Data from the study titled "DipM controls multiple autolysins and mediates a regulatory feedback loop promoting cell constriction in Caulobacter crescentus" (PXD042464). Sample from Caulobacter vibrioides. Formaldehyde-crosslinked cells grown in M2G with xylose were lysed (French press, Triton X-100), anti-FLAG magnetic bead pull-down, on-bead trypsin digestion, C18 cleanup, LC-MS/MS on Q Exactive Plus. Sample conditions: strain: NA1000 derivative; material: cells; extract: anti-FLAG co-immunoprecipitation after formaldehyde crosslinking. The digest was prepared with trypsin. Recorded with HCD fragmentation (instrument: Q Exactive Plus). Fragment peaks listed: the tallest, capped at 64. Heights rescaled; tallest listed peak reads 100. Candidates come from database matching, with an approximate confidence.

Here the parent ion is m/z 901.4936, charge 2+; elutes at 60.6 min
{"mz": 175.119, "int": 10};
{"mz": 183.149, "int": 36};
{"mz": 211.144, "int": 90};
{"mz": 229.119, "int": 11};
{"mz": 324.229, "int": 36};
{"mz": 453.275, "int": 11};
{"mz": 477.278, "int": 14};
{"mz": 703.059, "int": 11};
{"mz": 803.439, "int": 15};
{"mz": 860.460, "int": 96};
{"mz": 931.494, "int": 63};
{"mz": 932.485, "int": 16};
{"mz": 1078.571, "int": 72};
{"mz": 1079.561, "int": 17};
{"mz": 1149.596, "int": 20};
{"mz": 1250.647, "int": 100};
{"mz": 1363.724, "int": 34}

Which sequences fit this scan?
{"EVPLITAFAGSSNVAAVR": "99%"}

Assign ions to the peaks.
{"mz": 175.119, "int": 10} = y1;
{"mz": 183.149, "int": 36} = int PL-CO;
{"mz": 211.144, "int": 90} = int PL;
{"mz": 229.119, "int": 11} = b2;
{"mz": 324.229, "int": 36} = int PLI;
{"mz": 453.275, "int": 11} = ?;
{"mz": 477.278, "int": 14} = ?;
{"mz": 703.059, "int": 11} = ?;
{"mz": 803.439, "int": 15} = y8;
{"mz": 860.460, "int": 96} = y9;
{"mz": 931.494, "int": 63} = y10;
{"mz": 932.485, "int": 16} = ?;
{"mz": 1078.571, "int": 72} = y11;
{"mz": 1079.561, "int": 17} = ?;
{"mz": 1149.596, "int": 20} = y12;
{"mz": 1250.647, "int": 100} = y13;
{"mz": 1363.724, "int": 34} = y14

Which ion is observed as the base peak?
The signal at m/z 1250.647 is annotated y13: the last 13 residues (TAFAGSSNVAAVR), charge 1+.